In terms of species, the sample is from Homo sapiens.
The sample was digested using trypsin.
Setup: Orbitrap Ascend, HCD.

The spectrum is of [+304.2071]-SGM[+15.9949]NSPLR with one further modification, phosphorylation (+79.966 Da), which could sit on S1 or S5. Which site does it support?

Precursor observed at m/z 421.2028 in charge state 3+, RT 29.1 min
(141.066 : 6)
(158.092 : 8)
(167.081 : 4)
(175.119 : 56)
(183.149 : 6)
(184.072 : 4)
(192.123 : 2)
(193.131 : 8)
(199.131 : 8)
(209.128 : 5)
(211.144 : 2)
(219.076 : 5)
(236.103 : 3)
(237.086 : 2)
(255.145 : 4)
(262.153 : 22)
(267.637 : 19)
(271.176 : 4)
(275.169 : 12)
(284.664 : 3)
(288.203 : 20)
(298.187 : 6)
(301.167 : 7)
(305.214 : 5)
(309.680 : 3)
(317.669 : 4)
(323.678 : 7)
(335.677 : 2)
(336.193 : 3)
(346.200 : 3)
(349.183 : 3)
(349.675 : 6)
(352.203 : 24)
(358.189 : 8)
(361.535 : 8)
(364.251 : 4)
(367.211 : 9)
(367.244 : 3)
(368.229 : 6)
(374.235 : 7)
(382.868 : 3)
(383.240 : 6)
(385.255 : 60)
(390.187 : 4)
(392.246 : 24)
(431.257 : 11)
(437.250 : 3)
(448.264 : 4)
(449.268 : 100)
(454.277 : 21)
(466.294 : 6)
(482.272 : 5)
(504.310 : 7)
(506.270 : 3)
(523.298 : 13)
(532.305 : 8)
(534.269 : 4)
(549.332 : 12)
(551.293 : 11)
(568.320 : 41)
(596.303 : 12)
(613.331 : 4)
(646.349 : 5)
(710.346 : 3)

The site of modification is S5; the peptide is [+304.2071]-SGM[+15.9949]NS[+79.9663]PLR. b1 at 392.246, b2 at 449.268 and b3 at 596.303 can be matched with the modification on S5, but not with it on S1.

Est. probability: 99%
Fragment assignments: 175.119 y1 | 288.203 y2 | 385.255 y3 | 193.131 y3 2+ | 392.246 b1 | 449.268 b2 | 596.303 b3 | 710.346 b4 | 158.092 y1-NH3 | 271.176 y2-NH3 | 367.244 y3-H2O | 368.229 y3-NH3 | 454.277 y4-H3PO4 | 284.664 y5-H3PO4 2+ | 431.257 b2-H2O | 532.305 b3-CH4SO | 646.349 b4-CH4SO | 364.251 a1 | 183.149 PL-CO internal | 211.144 PL internal | 305.214 cleaved tag